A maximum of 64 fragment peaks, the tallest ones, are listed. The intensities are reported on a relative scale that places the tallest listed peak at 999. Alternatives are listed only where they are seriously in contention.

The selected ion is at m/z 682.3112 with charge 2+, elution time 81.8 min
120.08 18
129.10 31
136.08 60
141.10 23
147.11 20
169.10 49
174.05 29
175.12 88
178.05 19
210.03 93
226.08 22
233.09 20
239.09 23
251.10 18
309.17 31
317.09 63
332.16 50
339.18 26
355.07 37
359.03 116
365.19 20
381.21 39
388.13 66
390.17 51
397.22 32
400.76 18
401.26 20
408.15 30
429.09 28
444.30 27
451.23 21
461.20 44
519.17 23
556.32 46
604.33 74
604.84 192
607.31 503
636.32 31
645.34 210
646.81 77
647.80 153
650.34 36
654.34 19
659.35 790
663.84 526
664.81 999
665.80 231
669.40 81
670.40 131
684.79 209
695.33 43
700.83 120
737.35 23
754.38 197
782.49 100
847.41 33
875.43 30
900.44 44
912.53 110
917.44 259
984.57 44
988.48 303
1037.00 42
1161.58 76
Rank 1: YDPAYFPEYAK - very high
Calculated monoisotopic mass: 1362.6132 Da
Precursor mass error: -3.9 ppm
Intensity explained: 22%
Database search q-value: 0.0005
Protein's organism: Chlamydomonas reinhardtii
Precursor neutral mass: 1362.608 Da
Residues the ladder does not order: Y1-P3, P7-E8, Y9-A10
Ions assigned:
607.31  y5
988.48  y8
917.44  y7
754.38  y6
136.08  immonium Y
332.16  internal-PAY
461.20  internal-PEYA
381.21  y3
129.10  y1-H2O
737.35  y6-NH3
147.11  y1
120.08  immonium F
251.10  a2

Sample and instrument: The material is from Chlamydomonas reinhardtii. Experimental condition: material: isolated lipid droplets; treatment: nitrogen starvation; genotype: abhd1-1 knockout. Proteolysis: trypsin. The instrument was Q Exactive HF.